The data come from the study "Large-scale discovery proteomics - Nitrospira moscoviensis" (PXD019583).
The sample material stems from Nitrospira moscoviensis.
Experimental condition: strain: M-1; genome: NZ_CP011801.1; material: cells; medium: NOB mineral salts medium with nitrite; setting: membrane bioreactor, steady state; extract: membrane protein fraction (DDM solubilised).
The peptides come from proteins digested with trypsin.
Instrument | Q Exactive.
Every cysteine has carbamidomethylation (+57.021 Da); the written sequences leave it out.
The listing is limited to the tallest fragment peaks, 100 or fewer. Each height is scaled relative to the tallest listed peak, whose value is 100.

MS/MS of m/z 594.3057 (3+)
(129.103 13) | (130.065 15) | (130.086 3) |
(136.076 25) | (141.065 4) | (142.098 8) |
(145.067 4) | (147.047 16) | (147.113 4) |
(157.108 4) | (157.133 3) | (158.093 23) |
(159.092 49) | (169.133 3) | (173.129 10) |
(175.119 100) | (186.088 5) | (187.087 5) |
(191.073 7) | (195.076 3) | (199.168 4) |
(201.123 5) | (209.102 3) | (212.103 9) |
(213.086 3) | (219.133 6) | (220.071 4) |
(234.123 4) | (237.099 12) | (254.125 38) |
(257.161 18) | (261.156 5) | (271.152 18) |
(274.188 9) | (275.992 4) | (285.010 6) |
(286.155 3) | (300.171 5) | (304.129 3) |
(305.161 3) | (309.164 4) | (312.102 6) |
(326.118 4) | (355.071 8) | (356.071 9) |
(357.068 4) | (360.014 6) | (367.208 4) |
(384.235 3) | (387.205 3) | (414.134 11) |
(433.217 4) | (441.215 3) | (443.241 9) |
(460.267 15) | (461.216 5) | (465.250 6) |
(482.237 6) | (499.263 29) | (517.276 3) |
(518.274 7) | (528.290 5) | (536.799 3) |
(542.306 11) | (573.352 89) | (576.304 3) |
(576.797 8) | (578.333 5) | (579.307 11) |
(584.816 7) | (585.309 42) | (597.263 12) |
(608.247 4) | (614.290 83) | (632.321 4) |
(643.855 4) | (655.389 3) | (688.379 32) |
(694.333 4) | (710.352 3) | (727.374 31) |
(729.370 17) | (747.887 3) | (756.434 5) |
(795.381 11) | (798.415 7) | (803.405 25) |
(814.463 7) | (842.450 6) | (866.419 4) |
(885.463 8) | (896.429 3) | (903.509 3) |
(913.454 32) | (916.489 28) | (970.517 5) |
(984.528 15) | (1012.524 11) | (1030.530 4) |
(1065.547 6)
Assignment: NATTLRETVTDFWAR, 85%
Calculated mass: 1779.8904 Da
Precursor error: +2.7 ppm
Share of listed intensity explained: 18%
Bond coverage: 6 of 14
Protein's organism: Nitrospira moscoviensis
Residues the ladder does not order: N1-A2, T4-V9, F12-A14
Fragment matches: y1 at 175.119 | y4 at 579.307 | y5 at 694.333 | y6 at 795.381 | y12++ at 747.887 | y13++ at 798.415 | b2 at 186.088 | y1-H2O at 157.108 | a2 at 158.093 | immonium W at 159.092